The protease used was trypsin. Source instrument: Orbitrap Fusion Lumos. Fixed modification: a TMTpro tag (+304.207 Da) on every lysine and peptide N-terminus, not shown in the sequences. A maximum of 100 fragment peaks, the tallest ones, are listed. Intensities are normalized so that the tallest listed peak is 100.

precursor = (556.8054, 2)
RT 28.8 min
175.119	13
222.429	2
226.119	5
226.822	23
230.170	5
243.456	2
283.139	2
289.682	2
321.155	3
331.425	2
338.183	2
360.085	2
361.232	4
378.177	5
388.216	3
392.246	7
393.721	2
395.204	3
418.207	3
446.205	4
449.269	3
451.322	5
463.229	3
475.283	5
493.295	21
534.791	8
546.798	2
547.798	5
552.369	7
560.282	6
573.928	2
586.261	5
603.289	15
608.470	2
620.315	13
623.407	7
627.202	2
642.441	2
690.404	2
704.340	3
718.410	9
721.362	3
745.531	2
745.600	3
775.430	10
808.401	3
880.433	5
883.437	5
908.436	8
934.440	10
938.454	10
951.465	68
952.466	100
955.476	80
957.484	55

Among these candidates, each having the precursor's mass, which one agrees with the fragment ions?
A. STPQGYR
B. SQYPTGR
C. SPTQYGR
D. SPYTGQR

Option A.

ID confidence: secure
Interpreted peaks:
* 175.12 = y1
* 338.18 = y2
* 395.20 = y3
* 620.32 = y5
* 721.36 = y6
* 392.25 = b1
* 493.30 = b2
* 718.41 = b4
* 775.43 = b5
* 321.16 = y2-NH3
* 378.18 = y3-NH3
* 603.29 = y5-NH3
* 704.34 = y6-NH3
* 475.28 = b2-H2O
* 547.80 = prec-H2O^2+
* 283.14 = int. PQG
* 446.21 = int. PQGY